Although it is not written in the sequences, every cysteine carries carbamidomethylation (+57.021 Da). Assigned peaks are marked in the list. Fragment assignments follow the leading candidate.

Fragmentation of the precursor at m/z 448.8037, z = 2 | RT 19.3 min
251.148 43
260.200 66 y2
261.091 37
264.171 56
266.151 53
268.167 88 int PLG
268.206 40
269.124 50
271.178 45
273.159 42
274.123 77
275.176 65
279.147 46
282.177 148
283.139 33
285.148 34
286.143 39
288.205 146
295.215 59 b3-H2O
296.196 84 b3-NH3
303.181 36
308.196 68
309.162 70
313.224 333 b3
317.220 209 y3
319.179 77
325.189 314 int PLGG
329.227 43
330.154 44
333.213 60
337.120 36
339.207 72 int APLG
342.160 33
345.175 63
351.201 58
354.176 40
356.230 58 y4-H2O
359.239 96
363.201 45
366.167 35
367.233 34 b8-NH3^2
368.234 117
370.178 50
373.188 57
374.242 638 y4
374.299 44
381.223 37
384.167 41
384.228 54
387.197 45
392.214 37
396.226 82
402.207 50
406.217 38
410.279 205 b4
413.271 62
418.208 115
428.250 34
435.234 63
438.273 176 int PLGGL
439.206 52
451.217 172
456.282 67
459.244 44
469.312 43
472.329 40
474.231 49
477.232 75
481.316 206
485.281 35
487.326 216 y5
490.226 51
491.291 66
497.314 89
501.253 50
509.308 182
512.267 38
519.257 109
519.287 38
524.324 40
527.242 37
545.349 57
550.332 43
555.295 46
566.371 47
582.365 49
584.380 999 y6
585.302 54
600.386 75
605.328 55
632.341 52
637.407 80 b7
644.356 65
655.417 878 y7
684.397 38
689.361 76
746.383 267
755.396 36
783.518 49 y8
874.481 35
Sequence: LKAPLGGLK (prob. 99%)
Modified residues: none; Matched intensity: 47%; Bonds covered: 7 of 8; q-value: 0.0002; Order not fixed by the main ion series: L8-K9

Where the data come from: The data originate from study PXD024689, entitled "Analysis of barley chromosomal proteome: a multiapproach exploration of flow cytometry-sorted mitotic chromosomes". Biological source: Hordeum vulgare. The sample: strain: Morex. Proteins were subjected to digestion with trypsin. The mass spectrometer was maXis.